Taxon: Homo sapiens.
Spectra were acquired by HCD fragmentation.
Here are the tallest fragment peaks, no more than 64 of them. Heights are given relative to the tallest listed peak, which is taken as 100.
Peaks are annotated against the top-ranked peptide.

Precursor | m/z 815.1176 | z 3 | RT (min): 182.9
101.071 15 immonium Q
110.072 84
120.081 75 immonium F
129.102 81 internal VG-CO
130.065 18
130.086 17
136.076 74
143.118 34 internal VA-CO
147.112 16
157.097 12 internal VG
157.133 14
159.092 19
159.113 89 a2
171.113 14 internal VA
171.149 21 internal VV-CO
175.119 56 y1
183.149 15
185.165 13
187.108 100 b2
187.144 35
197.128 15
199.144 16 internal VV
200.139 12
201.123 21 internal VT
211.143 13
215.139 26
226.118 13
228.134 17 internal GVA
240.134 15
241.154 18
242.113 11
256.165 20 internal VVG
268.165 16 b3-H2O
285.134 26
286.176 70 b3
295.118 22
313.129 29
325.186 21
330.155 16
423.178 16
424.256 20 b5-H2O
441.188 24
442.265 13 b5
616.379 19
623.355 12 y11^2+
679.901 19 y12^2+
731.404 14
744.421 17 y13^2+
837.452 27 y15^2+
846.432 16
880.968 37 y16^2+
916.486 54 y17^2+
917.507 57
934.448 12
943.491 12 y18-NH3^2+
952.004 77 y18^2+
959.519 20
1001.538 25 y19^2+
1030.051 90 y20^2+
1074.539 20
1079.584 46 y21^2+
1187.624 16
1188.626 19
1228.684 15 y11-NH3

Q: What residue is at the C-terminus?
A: Arginine, symbol R.

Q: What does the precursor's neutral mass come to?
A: 2442.331 Da, obtained as 3 × (m/z − 1.00728).

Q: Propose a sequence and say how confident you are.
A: SVVVGVAASGEEIATRPFQLVTGR (almost certain)